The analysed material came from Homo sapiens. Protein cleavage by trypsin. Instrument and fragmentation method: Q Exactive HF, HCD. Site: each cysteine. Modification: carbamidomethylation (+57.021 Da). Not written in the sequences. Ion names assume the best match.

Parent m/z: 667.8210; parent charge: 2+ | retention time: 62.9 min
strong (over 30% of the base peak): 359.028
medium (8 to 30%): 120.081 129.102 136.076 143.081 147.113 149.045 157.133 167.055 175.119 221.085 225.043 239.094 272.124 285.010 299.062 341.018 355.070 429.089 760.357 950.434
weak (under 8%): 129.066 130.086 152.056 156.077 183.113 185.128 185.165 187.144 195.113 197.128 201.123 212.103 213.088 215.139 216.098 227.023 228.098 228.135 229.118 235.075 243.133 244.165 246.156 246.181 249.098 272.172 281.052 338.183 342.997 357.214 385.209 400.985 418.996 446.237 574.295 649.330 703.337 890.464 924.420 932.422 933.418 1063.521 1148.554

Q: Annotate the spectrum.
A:
175.119,y1
246.156,y2
446.237,y4
574.295,y5
703.337,y6
760.357,y7
950.434,y8
1063.521,y9
143.081,b2
272.124,b3
385.209,b4
932.422,y8-H2O
357.214,a4
933.418,y8-H2O M+1

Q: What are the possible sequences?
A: AAELW[+3.9949]GEQAEAR (0.90)

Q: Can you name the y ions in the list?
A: y1, y2, y4, y5, y6, y7, y8 and y9.